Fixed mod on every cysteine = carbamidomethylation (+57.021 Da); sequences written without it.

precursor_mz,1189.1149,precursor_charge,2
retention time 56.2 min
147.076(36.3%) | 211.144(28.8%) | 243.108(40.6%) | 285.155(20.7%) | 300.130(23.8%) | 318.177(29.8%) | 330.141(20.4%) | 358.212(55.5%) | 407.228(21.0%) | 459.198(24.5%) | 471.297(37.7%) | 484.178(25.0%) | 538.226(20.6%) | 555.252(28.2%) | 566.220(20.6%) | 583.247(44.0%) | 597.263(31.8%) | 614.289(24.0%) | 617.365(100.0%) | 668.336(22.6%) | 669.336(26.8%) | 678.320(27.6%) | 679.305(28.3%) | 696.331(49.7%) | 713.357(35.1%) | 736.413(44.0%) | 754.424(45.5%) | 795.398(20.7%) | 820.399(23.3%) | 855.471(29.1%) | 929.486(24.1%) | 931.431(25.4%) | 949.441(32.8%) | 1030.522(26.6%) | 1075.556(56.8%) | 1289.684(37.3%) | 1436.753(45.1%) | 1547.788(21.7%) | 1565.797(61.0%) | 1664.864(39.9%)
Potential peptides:
* VSNQGNLVEFTLGYTHPIFLQ (99%)
Modifications: none
Chemical formula: C110H165N27O32
Calculated monoisotopic mass: 2376.2114 Da
Intensity explained: 68%
Cleavages seen: 10 of 20
Protein: Large ribosomal subunit protein uL6 (rplF, A0A2A6EDS4)
Taxon: Prevotella intermedia
Neutral mass: 2376.215 Da
Residues the ladder does not order: V1-L7, T11-L12, G13-Y14, P17-I18, F19-L20
Peak identities:
ion	m/z
y1	147.08
internal PI	211.14
internal NQ	243.11
internal GNL	285.16
internal NQG	300.13
internal SNQ	330.14
internal PIF	358.21
y3	407.23
internal GYTH	459.20
internal PIFL	471.30
b6-NH3	583.25
y5	617.37
b7-NH3	696.33
b7	713.36
y6	754.42
b8-NH3	795.40
y7	855.47
y18-NH3++	1030.52
y9	1075.56
y11	1289.68
y12	1436.75
y13-H2O	1547.79
y13	1565.80
y14	1664.86

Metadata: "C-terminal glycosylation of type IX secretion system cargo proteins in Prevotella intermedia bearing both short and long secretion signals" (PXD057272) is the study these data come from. Derived from Prevotella intermedia ATCC 25611 = DSM 20706. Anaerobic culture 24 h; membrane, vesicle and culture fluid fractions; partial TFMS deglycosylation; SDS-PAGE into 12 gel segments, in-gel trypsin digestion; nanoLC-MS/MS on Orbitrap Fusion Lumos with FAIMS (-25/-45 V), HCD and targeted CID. Conditions of this sample: strain: ATCC 25611; medium: brain-heart infusion and tryptic soy broth with hemin, vitamin K and cysteine; time: 24 h growth. Peptides were produced with trypsin as the protease. The experiment used Orbitrap Fusion Lumos as its mass spectrometer.